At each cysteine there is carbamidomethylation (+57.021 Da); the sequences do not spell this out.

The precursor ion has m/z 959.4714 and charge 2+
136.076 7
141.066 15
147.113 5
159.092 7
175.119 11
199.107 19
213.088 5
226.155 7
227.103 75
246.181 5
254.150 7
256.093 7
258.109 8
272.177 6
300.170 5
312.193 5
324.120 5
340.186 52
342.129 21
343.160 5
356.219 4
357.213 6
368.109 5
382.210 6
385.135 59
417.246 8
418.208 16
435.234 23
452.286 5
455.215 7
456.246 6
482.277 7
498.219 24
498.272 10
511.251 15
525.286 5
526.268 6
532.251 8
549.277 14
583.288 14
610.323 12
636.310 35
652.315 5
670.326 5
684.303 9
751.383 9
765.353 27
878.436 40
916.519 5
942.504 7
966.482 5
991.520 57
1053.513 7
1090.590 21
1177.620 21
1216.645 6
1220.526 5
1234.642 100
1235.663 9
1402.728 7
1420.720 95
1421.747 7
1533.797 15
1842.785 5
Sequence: [+43.0058]-DPELWGSVLLESNPYR (0.99)
Modifications: carbamylation on the N-terminus | Elemental formula: C86H128N22O28 | Calculated mass: 1916.9268 Da | Precursor mass error: +0.7 ppm | Share of listed intensity explained: 75% | Bonds covered: 13 of 15 | Taxon: Homo sapiens | Order not shown by the fragments: D1-P2, P14-Y15
Peaks accounted for:
ion	m/z
y1	175.119
y3	435.234
y4	549.277
y5	636.310
y6	765.353
y7	878.436
y8	991.520
y9	1090.590
y10	1177.620
y11	1234.642
y12	1420.720
y13	1533.797
b2	256.093
b3	385.135
b4	498.219
b5	684.303
y3-NH3	418.208
y4-NH3	532.251
PE-CO internal	199.107
PE internal	227.103
LW-CO internal	272.177
LW internal	300.170
PEL internal	340.186
LLE internal	356.219
GSVL internal	357.213
PELW internal	526.268
PELWG internal	583.288
Imm-Y	136.076
Imm-W	159.092

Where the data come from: Sample origin: Homo sapiens. Experimental condition: clinical group: histologically normal; time: adult; material: monocytes; extract: basic reversed-phase peptide fractionation; method: basic reversed-phase fractionation, LTQ Orbitrap Elite; fraction: 24. Protease: trypsin. The technique used to fragment the peptides was HCD.